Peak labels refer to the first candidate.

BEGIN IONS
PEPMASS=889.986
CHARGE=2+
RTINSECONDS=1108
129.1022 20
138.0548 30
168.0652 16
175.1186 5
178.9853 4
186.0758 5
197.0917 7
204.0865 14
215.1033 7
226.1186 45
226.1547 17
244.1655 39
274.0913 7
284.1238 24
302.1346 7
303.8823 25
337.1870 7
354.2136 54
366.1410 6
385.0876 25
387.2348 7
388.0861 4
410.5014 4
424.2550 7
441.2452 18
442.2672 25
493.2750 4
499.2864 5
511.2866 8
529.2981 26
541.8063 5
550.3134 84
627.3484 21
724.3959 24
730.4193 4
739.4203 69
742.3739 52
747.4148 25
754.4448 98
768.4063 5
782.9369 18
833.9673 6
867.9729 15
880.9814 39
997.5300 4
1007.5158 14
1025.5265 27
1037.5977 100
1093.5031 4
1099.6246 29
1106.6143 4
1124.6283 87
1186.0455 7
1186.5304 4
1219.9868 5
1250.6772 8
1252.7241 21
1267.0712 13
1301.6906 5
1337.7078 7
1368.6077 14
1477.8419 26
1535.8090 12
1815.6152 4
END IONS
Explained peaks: y1-H2O+ = 129.10, b2-H2O+ = 197.09, b2+ = 215.10, internal PQ = 226.12, y2-H2O+ = 226.15, y2+ = 244.17, b3-H2O+ = 284.12, b3+ = 302.13, internal PQK = 354.21, y4-H2O+ = 424.26, internal SPQK = 441.25, y4+ = 442.27, y5-H2O+ = 511.29, y5+ = 529.30, y14-H2O++ = 730.42, y14++ = 739.42, b7+ = 742.37, y7+ = 754.44, b15++ = 768.41, y15++ = 782.94, precursor-H2O++ = 880.98, a10+ = 997.53, b10-H2O+ = 1007.52, b10+ = 1025.53, y10+ = 1037.60, y11-H2O+ = 1106.61, y11+ = 1124.63, b12+ = 1250.68, y12+ = 1252.72, b13+ = 1337.71, y14+ = 1477.84, b15+ = 1535.81
Match: (ac)-ATSPQKSPSVPKSPTPK
Confidence in the match: 99%
Mods: acetylation on the N-terminus; Monoisotopic mass: 1777.9574 Da; Explained intensity: 68%; Cleavages seen: 9 of 16; Precursor neutral mass: 1777.957 Da; Order taken from the database: A1-T2, P4-Q5, P8-V10, P11-K12, P14-T15, P16-K17

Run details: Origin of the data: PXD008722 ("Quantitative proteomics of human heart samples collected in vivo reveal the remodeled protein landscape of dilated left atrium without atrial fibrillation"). The sample is from Homo sapiens. The sample: material: right atrium biopsy; clinical group: mitral valve regurgitation; fraction: 7. Digestion protease: trypsin. The measurements used Q Exactive as the mass spectrometer and HCD for fragmentation.